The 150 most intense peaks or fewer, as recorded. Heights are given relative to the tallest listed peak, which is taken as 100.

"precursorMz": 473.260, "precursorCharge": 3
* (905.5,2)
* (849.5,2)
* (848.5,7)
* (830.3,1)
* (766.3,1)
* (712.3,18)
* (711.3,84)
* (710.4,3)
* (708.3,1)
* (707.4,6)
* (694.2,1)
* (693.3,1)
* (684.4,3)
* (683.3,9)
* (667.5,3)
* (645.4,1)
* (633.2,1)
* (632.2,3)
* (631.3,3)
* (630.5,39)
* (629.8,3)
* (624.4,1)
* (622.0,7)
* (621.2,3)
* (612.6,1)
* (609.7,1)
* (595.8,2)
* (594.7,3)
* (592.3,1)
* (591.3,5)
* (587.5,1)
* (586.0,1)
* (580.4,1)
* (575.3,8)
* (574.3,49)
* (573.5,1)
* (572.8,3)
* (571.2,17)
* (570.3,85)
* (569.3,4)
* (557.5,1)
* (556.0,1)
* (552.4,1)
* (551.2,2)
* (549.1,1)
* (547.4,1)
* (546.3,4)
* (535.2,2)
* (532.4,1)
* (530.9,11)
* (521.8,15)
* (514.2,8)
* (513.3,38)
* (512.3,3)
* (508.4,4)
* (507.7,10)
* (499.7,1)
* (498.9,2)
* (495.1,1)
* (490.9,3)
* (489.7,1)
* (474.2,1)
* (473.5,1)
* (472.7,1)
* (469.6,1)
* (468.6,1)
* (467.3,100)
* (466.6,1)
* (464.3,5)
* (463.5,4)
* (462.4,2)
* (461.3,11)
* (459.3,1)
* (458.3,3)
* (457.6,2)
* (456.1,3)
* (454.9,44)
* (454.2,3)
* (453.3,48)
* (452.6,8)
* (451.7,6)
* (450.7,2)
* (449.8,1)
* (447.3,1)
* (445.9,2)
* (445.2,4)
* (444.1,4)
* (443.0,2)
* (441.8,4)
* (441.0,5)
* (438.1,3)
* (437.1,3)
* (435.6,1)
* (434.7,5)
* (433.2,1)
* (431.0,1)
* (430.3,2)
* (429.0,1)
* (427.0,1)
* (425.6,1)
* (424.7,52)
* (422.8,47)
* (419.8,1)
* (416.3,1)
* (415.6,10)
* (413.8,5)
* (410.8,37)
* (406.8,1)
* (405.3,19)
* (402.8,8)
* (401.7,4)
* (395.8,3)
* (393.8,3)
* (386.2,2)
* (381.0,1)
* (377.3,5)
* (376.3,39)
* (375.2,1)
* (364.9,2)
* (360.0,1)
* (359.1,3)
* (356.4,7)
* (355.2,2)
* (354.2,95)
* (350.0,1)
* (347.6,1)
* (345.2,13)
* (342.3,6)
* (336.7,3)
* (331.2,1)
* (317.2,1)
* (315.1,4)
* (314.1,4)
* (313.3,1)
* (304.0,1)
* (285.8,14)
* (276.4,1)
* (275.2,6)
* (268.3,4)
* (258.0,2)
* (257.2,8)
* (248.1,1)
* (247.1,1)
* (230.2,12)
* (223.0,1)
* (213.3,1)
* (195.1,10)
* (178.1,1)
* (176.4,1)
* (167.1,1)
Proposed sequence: (tmt)-SQEHHGHK(tmt) - very high
Chemical formula: C55[13C]8H98N18[15N]2O17
Share of listed intensity explained: 62%
Backbone bonds with an ion: 6 of 7
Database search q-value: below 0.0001
Protein match: Uncharacterized protein (Trim30d, A0ABK0L4N2)
Position in protein: 121-128
Protein's organism: Rattus norvegicus
Ion assignments:
* 376.3 = y1
* 513.3 = y2
* 570.3 = y3
* 285.8 = y3(2+)
* 707.4 = y4
* 354.2 = y4(2+)
* 422.8 = y5(2+)
* 445.2 = b2
* 574.3 = b3
* 711.3 = b4
* 848.5 = b5
* 424.7 = b5(2+)
* 453.3 = b6(2+)
* 521.8 = b7(2+)
* 415.6 = b5-H2O(2+)
* 546.3 = a3
* 683.3 = a4
* 467.3 = parent-H2O(3+)
* 377.3 = y1 iso1
* 514.2 = y2 iso1
* 571.2 = y3 iso1
* 575.3 = b3 iso1
* 708.3 = y4 iso1
* 712.3 = b4 iso1
* 849.5 = b5 iso1

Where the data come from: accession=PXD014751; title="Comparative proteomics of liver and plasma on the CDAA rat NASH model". Organism(s): Rattus norvegicus. Sample details: strain: Han Wistar (RjHan:WI); time: 12 weeks on diet; diet: CDAA and CSAA animals mixed in one TMT plex. The digesting enzyme was trypsin. The mass spectrometer used was Orbitrap Fusion Lumos, with CID as the fragmentation method. Fragment tolerance: 0.5 m/z.